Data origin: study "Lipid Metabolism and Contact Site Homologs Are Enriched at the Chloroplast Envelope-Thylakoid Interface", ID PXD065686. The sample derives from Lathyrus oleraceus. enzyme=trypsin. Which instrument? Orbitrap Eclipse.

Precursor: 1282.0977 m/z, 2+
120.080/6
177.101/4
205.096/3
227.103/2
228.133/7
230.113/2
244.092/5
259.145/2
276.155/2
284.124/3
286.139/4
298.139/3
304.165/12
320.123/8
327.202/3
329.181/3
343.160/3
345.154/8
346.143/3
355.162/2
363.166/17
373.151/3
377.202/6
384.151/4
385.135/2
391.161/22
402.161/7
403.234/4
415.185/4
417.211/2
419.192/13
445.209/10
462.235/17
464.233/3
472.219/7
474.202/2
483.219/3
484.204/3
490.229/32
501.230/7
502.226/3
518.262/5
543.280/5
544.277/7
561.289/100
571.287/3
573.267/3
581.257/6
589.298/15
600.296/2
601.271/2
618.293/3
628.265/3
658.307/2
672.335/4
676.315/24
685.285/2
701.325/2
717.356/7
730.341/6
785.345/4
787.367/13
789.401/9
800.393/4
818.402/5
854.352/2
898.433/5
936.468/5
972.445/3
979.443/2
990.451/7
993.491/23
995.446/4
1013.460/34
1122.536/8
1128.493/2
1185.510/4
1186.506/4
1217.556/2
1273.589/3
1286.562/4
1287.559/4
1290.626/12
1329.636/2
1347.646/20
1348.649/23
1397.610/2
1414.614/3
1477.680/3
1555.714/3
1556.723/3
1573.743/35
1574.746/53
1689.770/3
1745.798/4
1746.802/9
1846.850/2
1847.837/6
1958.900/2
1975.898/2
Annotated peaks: {"y2": 276.155, "y3": 377.202, "y4": 464.233, "y5": 561.289, "y6": 676.315, "y7": 789.401, "y8": 936.468, "y9": 993.491, "y10": 1122.536, "y12": 1290.626, "y13": 1347.646, "y15": 1573.743, "y15 2+": 787.367, "y17": 1745.798, "y18": 1846.850, "b3": 244.092, "b4": 391.161, "b5": 490.229, "b6": 589.298, "b7": 717.356, "b8": 818.402, "b10": 990.451, "b13": 1273.589, "y5-H2O": 543.280, "y6-H2O": 658.307, "y13-H2O": 1329.636, "y14-NH3 2+": 730.341, "y15-H2O": 1555.714, "y15-NH3": 1556.723, "y19-NH3 2+": 979.443, "b4-H2O": 373.151, "b5-H2O": 472.219, "b6-H2O": 571.287, "b8-H2O": 800.393, "b10-H2O": 972.445, "a4": 363.166, "a5": 462.235, "internal-GF-CO": 177.101, "internal-GF": 205.096, "internal-PE": 227.103, "internal-VQ": 228.133, "internal-QT": 230.113, "internal-PEG": 284.124, "internal-PST": 286.139, "internal-PAE": 298.139, "internal-GFV": 304.165, "internal-DGF": 320.123, "internal-VVQ": 327.202, "internal-VQT": 329.181, "internal-EGPA": 355.162, "internal-QTGD": 402.161, "internal-GFVV": 403.234, "internal-PSTE": 415.185, "internal-DGFV": 419.192, "internal-PEGPAE": 581.257, "imm F": 120.080, "y13 13C": 1348.649, "y15 13C": 1574.746}
Possible sequences:
* ADGFVVQTGDPEGPAEGFIDPSTEK (confidence 99%)
PTMs: none; Monoisotopic mass: 2562.1762 Da; Precursor mass error: +1.8 ppm; Bonds covered: 18 of 24; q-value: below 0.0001; Measured neutral mass: 2562.181 Da